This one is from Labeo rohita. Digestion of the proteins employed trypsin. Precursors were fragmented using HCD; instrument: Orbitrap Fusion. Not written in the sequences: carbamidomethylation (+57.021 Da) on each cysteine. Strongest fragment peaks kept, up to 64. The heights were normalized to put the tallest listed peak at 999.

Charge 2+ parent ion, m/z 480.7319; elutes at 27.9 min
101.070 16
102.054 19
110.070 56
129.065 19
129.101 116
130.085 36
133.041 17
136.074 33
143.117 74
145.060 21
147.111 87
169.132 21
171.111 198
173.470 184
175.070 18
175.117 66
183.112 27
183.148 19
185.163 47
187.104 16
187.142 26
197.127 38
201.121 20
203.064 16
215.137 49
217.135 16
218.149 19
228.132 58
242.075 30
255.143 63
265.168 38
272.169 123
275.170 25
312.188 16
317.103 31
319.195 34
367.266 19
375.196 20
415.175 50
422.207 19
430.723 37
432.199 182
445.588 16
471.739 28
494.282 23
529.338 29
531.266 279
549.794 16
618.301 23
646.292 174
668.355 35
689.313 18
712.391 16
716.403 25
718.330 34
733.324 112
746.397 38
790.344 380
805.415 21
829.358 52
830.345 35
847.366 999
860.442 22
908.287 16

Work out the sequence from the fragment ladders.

Precursor neutral mass is 959.449 Da (m/z 480.7319, charge state 2+).

y series, C-terminal residue first, counted from water plus a proton (19.018):
y1 175.117: +156.099 = R
y2 272.169: +97.052 = P
y3 432.199: +160.030 = C(+57.02)
y4 531.266: +99.067 = V
y5 646.292: +115.026 = D
y6 733.324: +87.032 = S
y7 790.344: +57.020 = G
y8 847.366: +57.022 = G
Gap between the last y ion and the whole peptide (MH+): 113.09 = L/I

Reading from the N-terminal end, the b series starts at a proton (1.007):
b2 171.111: +170.104 = a gap (could be A + V, or G + L/I, in either order)
b3 228.132: +57.021 = G

The spectrum is assigned to LGGSDVCPR, calculated mass 959.449 Da. The masses do not tell L from I, so that choice is not read from the ladders.

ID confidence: secure, 99%
Ions assigned: 133.04 = imm C(cam) | 143.12 = a2 | 145.06 = GS internal | 171.11 = b2 | 175.07 = SD-28 internal | 175.12 = y1 | 203.06 = SD internal | 228.13 = b3 | 255.14 = y2-17 | 272.17 = y2 | 415.18 = y3-17 | 432.20 = y3 | 531.27 = y4 | 646.29 = y5 | 733.32 = y6 | 790.34 = y7 | 829.36 = y8-18 | 830.35 = y8-17 | 847.37 = y8